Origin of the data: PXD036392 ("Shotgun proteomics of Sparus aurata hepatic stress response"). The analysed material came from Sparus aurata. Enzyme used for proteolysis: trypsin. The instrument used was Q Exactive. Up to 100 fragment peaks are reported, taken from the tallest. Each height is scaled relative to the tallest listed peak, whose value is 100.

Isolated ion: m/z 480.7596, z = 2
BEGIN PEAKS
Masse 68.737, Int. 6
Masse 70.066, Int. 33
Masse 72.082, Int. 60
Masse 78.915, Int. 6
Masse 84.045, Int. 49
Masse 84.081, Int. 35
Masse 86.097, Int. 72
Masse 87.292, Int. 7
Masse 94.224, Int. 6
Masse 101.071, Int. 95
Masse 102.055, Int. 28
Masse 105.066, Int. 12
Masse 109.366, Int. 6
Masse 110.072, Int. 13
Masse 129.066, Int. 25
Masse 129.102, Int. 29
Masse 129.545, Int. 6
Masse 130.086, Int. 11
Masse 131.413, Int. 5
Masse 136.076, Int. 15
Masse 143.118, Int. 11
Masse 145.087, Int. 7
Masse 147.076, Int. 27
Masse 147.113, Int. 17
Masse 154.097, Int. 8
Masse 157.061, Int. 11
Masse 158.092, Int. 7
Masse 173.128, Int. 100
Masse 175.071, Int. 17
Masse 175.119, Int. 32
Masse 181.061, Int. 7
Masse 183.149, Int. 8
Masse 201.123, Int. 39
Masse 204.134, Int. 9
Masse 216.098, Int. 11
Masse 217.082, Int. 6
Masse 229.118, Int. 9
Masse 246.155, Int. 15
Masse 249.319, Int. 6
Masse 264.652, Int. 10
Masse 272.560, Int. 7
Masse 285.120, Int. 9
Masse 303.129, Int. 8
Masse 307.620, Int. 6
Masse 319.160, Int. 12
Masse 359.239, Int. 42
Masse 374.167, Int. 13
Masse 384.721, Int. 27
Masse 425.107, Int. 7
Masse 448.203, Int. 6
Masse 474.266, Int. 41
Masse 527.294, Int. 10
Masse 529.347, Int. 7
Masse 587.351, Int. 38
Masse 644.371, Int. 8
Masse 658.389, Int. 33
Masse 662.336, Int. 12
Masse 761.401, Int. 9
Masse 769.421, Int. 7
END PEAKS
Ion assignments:
| m/z | ion |
|---|---|
| 175.12 | y1 |
| 246.16 | y2 |
| 359.24 | y3 |
| 474.27 | y4 |
| 587.35 | y5 |
| 658.39 | y6 |
| 175.07 | b2 |
| 303.13 | b3 |
| 374.17 | b4 |
| 158.09 | y1-NH3 |
| 769.42 | y7-NH3 |
| 384.72 | y7-H2O++ |
| 157.06 | b2-H2O |
| 285.12 | b3-H2O |
| 147.08 | a2 |
| 84.05 | Imm-Q-NH3 |
| 86.10 | Imm-L/I |
| 101.07 | Imm-Q |
Likeliest peptide: SSQALDIAR
Estimated confidence: secure, 99%
Alternatives: -
Modified residues: none
Formula: C39H69N13O15
Mass error: +1.1 ppm
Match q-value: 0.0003
Source protein: Thiosulfate:glutathione sulfurtransferase-like (si:ch211-161h7.8, A0A671W8U0)
Residues: 141-149
Precursor neutral mass: 959.505 Da
Stretches of unproven order: none